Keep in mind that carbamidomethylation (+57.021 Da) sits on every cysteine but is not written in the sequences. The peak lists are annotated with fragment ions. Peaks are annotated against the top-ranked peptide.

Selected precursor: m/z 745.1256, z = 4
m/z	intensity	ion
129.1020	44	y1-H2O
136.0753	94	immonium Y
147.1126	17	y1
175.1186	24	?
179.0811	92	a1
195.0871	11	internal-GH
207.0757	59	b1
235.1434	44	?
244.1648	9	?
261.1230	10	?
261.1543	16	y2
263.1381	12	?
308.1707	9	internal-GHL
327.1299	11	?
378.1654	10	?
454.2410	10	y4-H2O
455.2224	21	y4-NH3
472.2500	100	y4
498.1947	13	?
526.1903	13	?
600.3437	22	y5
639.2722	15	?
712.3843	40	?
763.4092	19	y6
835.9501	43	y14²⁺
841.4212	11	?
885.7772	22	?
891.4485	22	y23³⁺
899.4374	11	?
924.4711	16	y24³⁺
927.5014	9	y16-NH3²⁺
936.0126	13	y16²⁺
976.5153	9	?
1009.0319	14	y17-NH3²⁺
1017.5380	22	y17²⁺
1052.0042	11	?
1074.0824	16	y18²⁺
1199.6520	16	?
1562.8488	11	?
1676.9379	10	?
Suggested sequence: (+43.01)-YVDSEGHLYTVPIREQGNIYKPNNK
Assignment confidence: high
Modified residues: carbamylation on the N-terminus
Chemical formula: C132H201N37O42
Theoretical neutral mass: 2976.4730 Da
Precursor mass error: +0.1 ppm
Matched intensity: 69%
Backbone bonds with an ion: 11 of 24
Protein's organism: Homo sapiens
Stretches of unproven order: D3-H7, T10-V11, P12-I19, P22-N23

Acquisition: Sample from Homo sapiens. Conditions of this sample: clinical group: histologically normal; time: fetal; material: heart; extract: basic reversed-phase peptide fractionation; method: basic reversed-phase fractionation, LTQ Orbitrap Elite; fraction: 02. Cleaved with trypsin. Fragmentation method: HCD.